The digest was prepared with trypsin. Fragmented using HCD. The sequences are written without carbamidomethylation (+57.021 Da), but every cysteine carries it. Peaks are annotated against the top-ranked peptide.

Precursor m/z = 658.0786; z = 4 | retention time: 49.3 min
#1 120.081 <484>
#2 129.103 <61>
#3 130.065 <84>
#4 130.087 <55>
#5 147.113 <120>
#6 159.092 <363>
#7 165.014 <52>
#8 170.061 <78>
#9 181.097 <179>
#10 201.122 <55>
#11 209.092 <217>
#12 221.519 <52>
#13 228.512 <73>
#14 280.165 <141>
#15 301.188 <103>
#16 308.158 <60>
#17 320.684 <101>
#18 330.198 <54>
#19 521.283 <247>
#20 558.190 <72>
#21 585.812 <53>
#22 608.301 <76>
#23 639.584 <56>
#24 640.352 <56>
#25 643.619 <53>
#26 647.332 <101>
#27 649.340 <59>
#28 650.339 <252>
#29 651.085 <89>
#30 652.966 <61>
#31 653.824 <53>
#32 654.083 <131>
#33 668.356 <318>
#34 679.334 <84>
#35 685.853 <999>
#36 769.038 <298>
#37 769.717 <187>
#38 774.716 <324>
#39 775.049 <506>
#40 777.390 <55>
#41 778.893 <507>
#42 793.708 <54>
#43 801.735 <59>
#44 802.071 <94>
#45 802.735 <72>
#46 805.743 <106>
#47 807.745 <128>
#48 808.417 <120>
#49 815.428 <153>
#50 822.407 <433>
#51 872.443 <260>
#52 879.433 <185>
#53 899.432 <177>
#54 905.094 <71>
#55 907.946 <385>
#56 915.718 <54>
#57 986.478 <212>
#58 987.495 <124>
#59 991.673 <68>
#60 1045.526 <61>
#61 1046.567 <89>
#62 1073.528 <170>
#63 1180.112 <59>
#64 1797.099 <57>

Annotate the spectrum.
{"120.081": "immonium F", "129.103": "y1-H2O", "130.087": "y1-NH3", "147.113": "y1", "159.092": "immonium W", "181.097": "a2", "209.092": "b2", "280.165": "a3", "308.158": "b3", "521.283": "b5", "585.812": "y8++", "650.339": "y9++", "653.824": "prec-NH3++++", "668.356": "b6", "685.853": "y10++", "774.716": "y18+++", "775.049": "y18+++ iso1", "778.893": "y11++", "807.745": "y19+++", "815.428": "b7", "822.407": "y12++", "872.443": "b8", "879.433": "y13++", "899.432": "y14-NH3++", "907.946": "y14++", "986.478": "b9", "1045.526": "a10", "1073.528": "b10"}

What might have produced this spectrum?
[Gln->pyro-Glu]-QPVGRFFGNSWAETYRNRFWK - firm